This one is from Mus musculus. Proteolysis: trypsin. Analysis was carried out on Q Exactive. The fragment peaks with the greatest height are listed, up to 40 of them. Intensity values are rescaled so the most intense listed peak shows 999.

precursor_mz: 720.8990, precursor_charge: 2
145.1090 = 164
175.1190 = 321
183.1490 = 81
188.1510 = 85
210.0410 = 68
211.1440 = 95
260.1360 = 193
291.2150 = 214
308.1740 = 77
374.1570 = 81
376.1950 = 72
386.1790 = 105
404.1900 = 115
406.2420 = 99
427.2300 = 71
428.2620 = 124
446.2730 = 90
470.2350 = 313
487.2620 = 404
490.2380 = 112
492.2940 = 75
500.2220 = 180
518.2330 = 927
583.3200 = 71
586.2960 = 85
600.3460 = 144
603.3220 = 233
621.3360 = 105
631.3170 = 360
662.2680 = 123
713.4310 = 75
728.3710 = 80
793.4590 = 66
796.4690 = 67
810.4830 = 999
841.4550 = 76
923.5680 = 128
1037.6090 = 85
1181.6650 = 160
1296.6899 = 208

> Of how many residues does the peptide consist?
Length: 12 residues.

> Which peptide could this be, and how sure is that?
[iTRAQ4plex]-DGSNLPILPSQR
ID confidence: 99%
Alternative assignments: none in contention

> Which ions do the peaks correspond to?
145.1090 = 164 intact tag
175.1190 = 321 y1
183.1490 = 81 int. LP-CO
188.1510 = 85 ?
210.0410 = 68 ?
211.1440 = 95 int. LP
260.1360 = 193 b1
291.2150 = 214 ?
308.1740 = 77 ?
374.1570 = 81 ?
376.1950 = 72 a3
386.1790 = 105 b3-H2O
404.1900 = 115 b3
406.2420 = 99 ?
427.2300 = 71 ?
428.2620 = 124 ?
446.2730 = 90 ?
470.2350 = 313 y4-NH3
487.2620 = 404 y4
490.2380 = 112 a4
492.2940 = 75 ?
500.2220 = 180 b4-H2O
518.2330 = 927 b4
583.3200 = 71 y5-NH3
586.2960 = 85 ?
600.3460 = 144 y5
603.3220 = 233 a5
621.3360 = 105 ?
631.3170 = 360 b5
662.2680 = 123 ?
713.4310 = 75 y6
728.3710 = 80 b6
793.4590 = 66 y7-NH3
796.4690 = 67 ?
810.4830 = 999 y7
841.4550 = 76 b7
923.5680 = 128 y8
1037.6090 = 85 y9
1181.6650 = 160 y11
1296.6899 = 208 ?